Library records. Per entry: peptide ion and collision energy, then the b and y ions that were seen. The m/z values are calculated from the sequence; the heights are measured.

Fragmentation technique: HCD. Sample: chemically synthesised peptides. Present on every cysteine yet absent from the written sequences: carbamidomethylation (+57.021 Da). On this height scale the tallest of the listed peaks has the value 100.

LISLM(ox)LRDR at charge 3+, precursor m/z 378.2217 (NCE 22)
175.119 <2> <y1>
227.175 <5> <b2>
410.229 <2> <y6(2+)>
453.745 <100> <y7(2+)>
510.287 <21> <y8(2+)>

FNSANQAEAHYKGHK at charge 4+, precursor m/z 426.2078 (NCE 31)
147.113 <54> <y1>
262.119 <87> <b2>
284.172 <13> <y2>
341.193 <35> <y3>
349.151 <58> <b3>
385.209 <59> <y6(2+)>
420.188 <23> <b4>
420.727 <86> <y7(2+)>
428.214 <5> <y11(3+)>
469.288 <25> <y4>
485.249 <83> <y8(2+)>
520.767 <100> <y9(2+)>
534.231 <25> <b5>
584.797 <7> <y10(2+)>
632.352 <61> <y5>
641.818 <11> <y11(2+)>
662.289 <11> <b6>
677.337 <7> <y12(2+)>
769.410 <20> <y6>
840.448 <14> <y7>
969.490 <5> <y8>

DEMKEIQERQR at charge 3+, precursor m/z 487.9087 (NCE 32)
175.119 <18> <y1>
230.143 <5> <y3(2+)>
245.077 <32> <b2>
303.178 <2> <y2>
358.694 <5> <y5(2+)>
415.236 <23> <y6(2+)>
459.279 <2> <y3>
479.757 <75> <y7(2+)>
543.804 <100> <y8(2+)>
609.325 <100> <y9(2+)>
633.255 <2> <b5>
673.846 <6> <y10(2+)>

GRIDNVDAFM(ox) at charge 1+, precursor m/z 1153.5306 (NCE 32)
214.130 <4> <b2>
313.122 <2> <y2>
327.214 <3> <b3>
442.241 <56> <b4>
556.284 <7> <b5>
655.352 <3> <b6>
770.379 <100> <b7>
841.416 <7> <b8>
988.485 <16> <b9>

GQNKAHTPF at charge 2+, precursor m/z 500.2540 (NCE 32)
166.086 <2> <y1>
186.087 <18> <b2>
263.139 <100> <y2>
300.130 <2> <b3>
318.664 <2> <b6(2+)>
364.187 <8> <y3>
369.188 <1> <b7(2+)>
428.225 <1> <b4>
499.262 <6> <b5>
572.283 <1> <y5>
636.321 <6> <b6>
700.378 <1> <y6>
737.369 <14> <b7>
814.421 <1> <y7>